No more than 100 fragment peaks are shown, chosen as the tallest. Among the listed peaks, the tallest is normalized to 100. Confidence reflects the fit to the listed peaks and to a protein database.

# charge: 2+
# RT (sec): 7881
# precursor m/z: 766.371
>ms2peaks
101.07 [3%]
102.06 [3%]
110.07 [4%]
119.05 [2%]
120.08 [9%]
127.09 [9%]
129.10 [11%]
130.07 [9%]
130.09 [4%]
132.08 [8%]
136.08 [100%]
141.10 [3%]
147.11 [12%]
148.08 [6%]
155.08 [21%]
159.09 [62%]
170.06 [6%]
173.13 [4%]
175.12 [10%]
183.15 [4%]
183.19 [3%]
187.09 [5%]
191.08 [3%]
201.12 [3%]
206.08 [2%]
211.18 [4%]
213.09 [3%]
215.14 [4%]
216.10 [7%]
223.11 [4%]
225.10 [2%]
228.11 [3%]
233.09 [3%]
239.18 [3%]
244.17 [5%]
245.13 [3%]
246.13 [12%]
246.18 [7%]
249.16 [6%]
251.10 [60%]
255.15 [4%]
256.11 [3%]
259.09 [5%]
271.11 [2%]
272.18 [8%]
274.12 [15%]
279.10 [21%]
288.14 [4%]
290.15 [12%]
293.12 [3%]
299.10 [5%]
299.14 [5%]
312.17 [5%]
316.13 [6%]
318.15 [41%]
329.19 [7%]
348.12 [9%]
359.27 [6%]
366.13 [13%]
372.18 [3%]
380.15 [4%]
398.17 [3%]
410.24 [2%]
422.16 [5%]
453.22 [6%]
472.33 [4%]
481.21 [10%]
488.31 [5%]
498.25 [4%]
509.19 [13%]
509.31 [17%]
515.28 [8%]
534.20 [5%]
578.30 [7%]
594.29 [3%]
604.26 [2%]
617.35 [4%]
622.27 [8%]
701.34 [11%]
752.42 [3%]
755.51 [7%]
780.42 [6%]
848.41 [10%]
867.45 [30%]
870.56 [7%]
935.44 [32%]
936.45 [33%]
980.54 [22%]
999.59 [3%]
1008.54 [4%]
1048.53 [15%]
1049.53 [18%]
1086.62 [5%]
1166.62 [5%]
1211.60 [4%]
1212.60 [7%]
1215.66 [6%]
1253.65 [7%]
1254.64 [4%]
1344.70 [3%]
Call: DYSWLSYEEIVK [99%]
Chemical formula: C72H102N14O23
Share of listed intensity explained: 43%
Bonds covered: 10 of 11
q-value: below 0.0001
Order not shown by the fragments: D1-Y2
Fragment assignments: 102.06 is imm. E; 129.10 is y1-H2O; 130.09 is y1-NH3; 136.08 is imm. Y; 147.11 is y1; 159.09 is imm. W; 246.18 is y2; 251.10 is a2; 279.10 is b2; 348.12 is b3-H2O; 359.27 is y3; 366.13 is b3; 372.18 is int. EEI; 380.15 is int. SYE; 422.16 is int. YEE; 488.31 is y4; 509.19 is int. SYEE; 534.20 is b4-H2O; 617.35 is y5; 780.42 is y6; 867.45 is y7; 980.54 is y8; 1166.62 is y9; 1253.65 is y10

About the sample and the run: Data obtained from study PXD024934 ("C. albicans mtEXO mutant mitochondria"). The sample was taken from Candida albicans. The sample: material: isolated mitochondria; extract: FASP trypsin digest. Digestion: trypsin. Instrument and fragmentation method: LTQ Orbitrap Elite, HCD.